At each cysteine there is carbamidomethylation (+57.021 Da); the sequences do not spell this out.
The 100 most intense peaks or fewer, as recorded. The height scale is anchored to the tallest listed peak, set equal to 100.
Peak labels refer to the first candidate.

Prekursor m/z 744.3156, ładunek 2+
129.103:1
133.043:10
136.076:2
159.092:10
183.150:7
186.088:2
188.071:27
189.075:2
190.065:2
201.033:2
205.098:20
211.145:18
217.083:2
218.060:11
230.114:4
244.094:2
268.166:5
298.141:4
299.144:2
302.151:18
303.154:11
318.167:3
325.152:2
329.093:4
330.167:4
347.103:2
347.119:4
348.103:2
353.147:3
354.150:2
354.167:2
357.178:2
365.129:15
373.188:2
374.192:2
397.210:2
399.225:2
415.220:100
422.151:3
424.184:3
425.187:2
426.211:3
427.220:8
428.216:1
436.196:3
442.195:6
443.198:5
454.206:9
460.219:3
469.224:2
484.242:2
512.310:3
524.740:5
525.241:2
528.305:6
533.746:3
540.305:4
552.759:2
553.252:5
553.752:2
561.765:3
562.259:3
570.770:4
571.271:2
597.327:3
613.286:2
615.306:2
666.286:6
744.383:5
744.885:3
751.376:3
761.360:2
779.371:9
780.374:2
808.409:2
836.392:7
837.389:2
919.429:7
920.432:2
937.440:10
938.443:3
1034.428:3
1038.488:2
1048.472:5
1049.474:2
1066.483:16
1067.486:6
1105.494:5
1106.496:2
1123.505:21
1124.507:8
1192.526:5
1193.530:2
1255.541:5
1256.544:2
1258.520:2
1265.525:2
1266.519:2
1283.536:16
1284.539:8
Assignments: {"205.098": "y1 +W", "365.129": "y2 +C", "422.151": "y3 +G", "1034.428": "y9", "1258.520": "y11 +SH", "230.114": "b2 +TQ", "454.206": "b4 +SH", "666.286": "b6 +PD", "779.371": "b7 +L", "836.392": "b8 +G", "937.440": "b9 +T", "469.224": "b9^2", "1066.483": "b10 +E", "533.746": "b10^2", "1123.505": "b11 +G", "562.259": "b11^2", "1283.536": "b12 +C", "347.119": "y2-18", "436.196": "b4-18", "761.360": "b7-18", "919.429": "b9-18", "460.219": "b9-18^2", "1048.472": "b10-18", "524.740": "b10-18^2", "1105.494": "b11-18", "553.252": "b11-18^2", "1265.525": "b12-18", "426.211": "a4", "751.376": "a7", "1038.488": "a10", "1255.541": "a12", "329.093": "internal-EGC-18", "347.103": "internal-EGC", "484.242": "internal-PDLGT", "613.286": "internal-PDLGTE", "133.043": "imm(C(cam))", "159.092": "imm(W)", "525.241": "b10-18^2 13C", "553.752": "b11-18^2 13C", "780.374": "b7 13C", "837.389": "b8 13C", "920.432": "b9-18 13C", "938.443": "b9 13C", "1049.474": "b10-18 13C", "1067.486": "b10 13C", "1106.496": "b11-18 13C", "1124.507": "b11 13C", "1256.544": "a12 13C", "1266.519": "b12-18 13C", "1284.539": "b12 13C"}
First choice: TQSHPDLGTEGCW, 0.99
Modifications: only the fixed ones
Chemical formula: C62H90N18O23S
Error: +1.3 ppm
Backbone bonds with an ion: 9 of 12
Protein match: N-acetylmuramoyl-L-alanine amidase (PGLYRP2, Q96PD5)
Organism: Homo sapiens
Specificity: one end was not made by the enzyme
Residues whose order the peaks leave open: T1-Q2, S3-H4, P5-D6

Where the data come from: Species: Homo sapiens. The protease here was chymotrypsin. Note that fragmentation was by HCD.